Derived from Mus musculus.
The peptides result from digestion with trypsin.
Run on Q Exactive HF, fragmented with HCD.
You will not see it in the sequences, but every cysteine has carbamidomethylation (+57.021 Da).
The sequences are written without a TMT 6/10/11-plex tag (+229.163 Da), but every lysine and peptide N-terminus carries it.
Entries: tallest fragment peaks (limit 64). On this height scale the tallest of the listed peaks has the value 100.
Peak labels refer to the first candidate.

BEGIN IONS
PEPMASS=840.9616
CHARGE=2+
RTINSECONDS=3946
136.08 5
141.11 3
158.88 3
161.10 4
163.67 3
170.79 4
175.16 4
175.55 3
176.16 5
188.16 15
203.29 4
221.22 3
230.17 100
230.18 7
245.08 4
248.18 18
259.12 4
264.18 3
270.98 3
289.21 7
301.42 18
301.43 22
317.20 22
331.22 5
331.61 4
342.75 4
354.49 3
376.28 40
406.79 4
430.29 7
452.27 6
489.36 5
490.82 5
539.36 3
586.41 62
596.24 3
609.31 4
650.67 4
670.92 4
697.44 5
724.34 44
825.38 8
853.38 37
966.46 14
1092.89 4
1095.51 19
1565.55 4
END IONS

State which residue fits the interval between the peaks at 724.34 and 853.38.
The residue matching the gap of 129.04 is glutamate (E), residue mass 129.04.

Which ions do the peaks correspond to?
imm(Y) at 136.08, whole tag at 230.17, internal ED at 245.08, a1 at 289.21, b1 at 317.20, y1 at 376.28, a2 at 452.27, y2 at 489.36, y3 at 586.41, b3 at 609.31, y4-H2O at 697.44, b4 at 724.34, a5 at 825.38, b5 at 853.38, b6 at 966.46, b7 at 1095.51

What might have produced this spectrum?
1. SYEDELEPLK	0.99

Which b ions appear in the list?
b1, b3, b4, b5, b6 and b7.

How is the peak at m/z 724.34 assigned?
The signal at m/z 724.34 is annotated b4: the first 4 residues (SYED), charge 1+.

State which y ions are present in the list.
y1, y2 and y3.